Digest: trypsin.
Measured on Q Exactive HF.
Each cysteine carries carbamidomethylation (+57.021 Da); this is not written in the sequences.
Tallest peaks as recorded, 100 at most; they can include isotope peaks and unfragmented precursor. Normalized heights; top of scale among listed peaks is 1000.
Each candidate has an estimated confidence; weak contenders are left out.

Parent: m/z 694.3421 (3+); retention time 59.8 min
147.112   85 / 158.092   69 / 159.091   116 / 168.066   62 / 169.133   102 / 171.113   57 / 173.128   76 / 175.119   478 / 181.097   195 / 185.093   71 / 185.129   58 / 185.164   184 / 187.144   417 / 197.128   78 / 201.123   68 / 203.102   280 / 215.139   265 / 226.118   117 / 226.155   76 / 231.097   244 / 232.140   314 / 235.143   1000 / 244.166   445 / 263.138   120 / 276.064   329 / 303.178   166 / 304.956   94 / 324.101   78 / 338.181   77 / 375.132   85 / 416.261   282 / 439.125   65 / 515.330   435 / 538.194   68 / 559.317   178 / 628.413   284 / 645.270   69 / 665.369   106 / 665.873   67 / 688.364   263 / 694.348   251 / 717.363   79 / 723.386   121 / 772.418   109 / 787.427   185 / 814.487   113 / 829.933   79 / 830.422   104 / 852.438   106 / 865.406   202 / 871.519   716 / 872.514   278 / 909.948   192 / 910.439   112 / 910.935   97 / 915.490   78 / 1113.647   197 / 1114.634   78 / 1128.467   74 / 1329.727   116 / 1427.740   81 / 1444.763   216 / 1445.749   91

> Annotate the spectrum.
y1-NH3 (158.09); imm W (159.09); y1 (175.12); a2 (235.14); b2 (263.14); internal CD (276.06); y2 (303.18); internal YC (324.10); internal CDV (375.13); y3 (416.26); internal YCD (439.13); y4 (515.33); b4 (538.19); y5 (628.41); y11²⁺ (665.37); y11²⁺ iso1 (665.87); y13²⁺ (772.42); y6 (814.49); y14²⁺ (829.93); y7 (871.52); y7 iso1 (872.51); y15²⁺ (909.95); y9 (1113.65); y11 (1329.73); y12-NH3 (1427.74); y12 (1444.76)

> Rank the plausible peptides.
1. VYCDVDSENKGWIVIQR, 0.99